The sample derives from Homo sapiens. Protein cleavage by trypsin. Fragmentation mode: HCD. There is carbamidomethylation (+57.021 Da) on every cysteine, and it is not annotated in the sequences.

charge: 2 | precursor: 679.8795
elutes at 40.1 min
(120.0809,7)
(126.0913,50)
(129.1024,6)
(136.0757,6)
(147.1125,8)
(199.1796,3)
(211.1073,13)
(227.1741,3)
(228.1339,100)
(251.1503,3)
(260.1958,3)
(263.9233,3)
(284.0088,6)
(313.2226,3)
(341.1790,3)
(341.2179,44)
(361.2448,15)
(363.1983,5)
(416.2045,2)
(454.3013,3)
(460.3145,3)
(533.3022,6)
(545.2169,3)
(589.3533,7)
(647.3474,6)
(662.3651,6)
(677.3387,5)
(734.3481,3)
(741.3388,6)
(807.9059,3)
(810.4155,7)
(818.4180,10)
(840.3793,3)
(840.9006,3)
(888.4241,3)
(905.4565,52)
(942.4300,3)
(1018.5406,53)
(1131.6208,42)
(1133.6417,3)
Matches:
* [Acetyl]-GKLLSNDEVTIK	high
Bonds covered: 9 of 11
From protein: Protein TFG (TFG, Q92734)
Protein's organism: Homo sapiens
Observed mass: 1357.744 Da
Residues whose order the peaks leave open: G1-K2, N6-D7
Peaks accounted for: y1-18 at 129.1024 | y1 at 147.1125 | internal LL-28 at 199.1796 | b2-17 at 211.1073 | internal LL at 227.1741 | b2 at 228.1339 | y2 at 260.1958 | a3 at 313.2226 | b3 at 341.2179 | y3 at 361.2448 | b4 at 454.3013 | y4 at 460.3145 | y5 at 589.3533 | y7 at 818.4180 | y8-17 at 888.4241 | y8 at 905.4565 | y9 at 1018.5406 | y10 at 1131.6208